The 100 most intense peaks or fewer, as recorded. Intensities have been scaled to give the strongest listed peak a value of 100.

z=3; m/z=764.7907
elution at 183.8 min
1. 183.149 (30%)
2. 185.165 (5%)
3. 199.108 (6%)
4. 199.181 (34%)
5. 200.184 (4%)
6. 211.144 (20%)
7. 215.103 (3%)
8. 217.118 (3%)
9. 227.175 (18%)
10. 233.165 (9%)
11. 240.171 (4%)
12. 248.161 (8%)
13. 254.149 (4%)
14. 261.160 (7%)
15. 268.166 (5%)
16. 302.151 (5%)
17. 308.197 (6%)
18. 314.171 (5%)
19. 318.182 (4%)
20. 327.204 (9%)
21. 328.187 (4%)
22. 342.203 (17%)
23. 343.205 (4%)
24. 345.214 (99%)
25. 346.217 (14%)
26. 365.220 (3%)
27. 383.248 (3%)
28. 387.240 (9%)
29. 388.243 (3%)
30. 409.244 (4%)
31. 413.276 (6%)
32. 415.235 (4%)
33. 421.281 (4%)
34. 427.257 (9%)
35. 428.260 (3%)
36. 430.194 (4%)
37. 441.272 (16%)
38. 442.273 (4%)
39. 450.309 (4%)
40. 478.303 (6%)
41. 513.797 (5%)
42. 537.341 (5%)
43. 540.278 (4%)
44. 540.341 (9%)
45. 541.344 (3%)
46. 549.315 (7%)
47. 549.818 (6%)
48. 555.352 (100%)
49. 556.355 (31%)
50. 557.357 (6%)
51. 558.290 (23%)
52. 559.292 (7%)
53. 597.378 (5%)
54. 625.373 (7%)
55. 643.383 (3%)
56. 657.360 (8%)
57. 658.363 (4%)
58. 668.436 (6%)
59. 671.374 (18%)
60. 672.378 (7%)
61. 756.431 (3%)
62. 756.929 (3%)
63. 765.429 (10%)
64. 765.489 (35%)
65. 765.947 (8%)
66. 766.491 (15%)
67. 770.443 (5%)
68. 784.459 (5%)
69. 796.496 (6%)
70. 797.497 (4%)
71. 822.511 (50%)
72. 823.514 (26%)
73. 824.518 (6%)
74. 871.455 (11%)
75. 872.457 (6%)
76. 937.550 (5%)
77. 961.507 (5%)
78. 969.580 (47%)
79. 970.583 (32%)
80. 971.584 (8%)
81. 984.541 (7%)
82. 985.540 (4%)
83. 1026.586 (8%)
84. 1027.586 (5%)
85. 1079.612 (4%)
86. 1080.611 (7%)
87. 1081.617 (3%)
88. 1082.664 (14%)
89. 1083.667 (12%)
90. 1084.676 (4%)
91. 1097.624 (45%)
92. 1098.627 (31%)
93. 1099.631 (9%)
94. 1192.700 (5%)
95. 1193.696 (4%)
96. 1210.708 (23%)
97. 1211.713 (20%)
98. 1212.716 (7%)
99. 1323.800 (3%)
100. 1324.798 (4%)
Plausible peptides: {"IIDVVKQTEAIIFGPIPLPTK": "99%"}
Modifications: none | Chemical formula: C109H182N24O29 | Theoretical neutral mass: 2291.3505 Da | Explained intensity: 78% | Bond coverage: 15 of 20 | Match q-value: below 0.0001 | Protein: Small ribosomal subunit protein uS10 (rpsJ, Q8KAH1) | Location: 26-46 | Stretches of unproven order: T8-E9, P15-I16, P17-L18, T20-K21
What each peak is:
- 555.352: y5
- 345.214: y3
- 822.511: y8
- 969.580: y9
- 1097.624: b10
- 199.181: a2
- 970.583: y9 isotope
- 556.355: y5 isotope
- 1098.627: b10 isotope
- 183.149: PI-CO internal
- 823.514: y8 isotope
- 1210.708: b11
- 211.144: PI internal
- 1211.713: b11 isotope
- 227.175: b2
- 342.203: b3
- 441.272: b4
- 346.217: y3 isotope
- 1082.664: y10
- 1083.667: y10 isotope
- 327.204: y3-H2O
- 233.165: IF-CO internal
- 1099.631: b10 2nd isotope
- 540.341: b5
- 427.257: IDVV internal
- 1026.586: b9
- 971.584: y9 2nd isotope
- 248.161: y2
- 549.315: b10++
- 1212.716: b11 2nd isotope
- 261.160: IF internal
- 796.496: b7
- 824.518: y8 2nd isotope
- 199.108: PT internal
- 668.436: b6
- 549.818: b10++ isotope
- 308.197: PIP internal
- 557.357: y5 2nd isotope
- 413.276: a4
- 537.341: y5-H2O
- 1027.586: b9 isotope
- 302.151: FGP internal
- 1192.700: b11-H2O
- 268.166: GPI internal
- 513.797: b9++
- 314.171: DVV internal
- 409.244: PLPT internal
- 1079.612: b10-H2O
- 442.273: b4 isotope
- 421.281: PIPL internal
- 415.235: IFGP internal
- 318.182: IFG internal
- 430.194: QTEA internal
- 200.184: a2 isotope
- 343.205: b3 isotope
- 1193.696: b11-H2O isotope
- 1324.798: b12 isotope
- 797.497: b7 isotope
- 1084.676: y10 2nd isotope
- 328.187: y3-NH3
- 1323.800: b12
- 215.103: DV internal
- 428.260: IDVV internal isotope
- 365.220: GPIP internal
- 541.344: b5 isotope
- 383.248: y7++

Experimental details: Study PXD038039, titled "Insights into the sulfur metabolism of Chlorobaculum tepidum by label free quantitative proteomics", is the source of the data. Sample source (organism): Chlorobaculum tepidum TLS. Sample details: material: whole cell lysate; time: 40 hours post incubation. Proteolysis was carried out with trypsin. Fragmentation mode: HCD.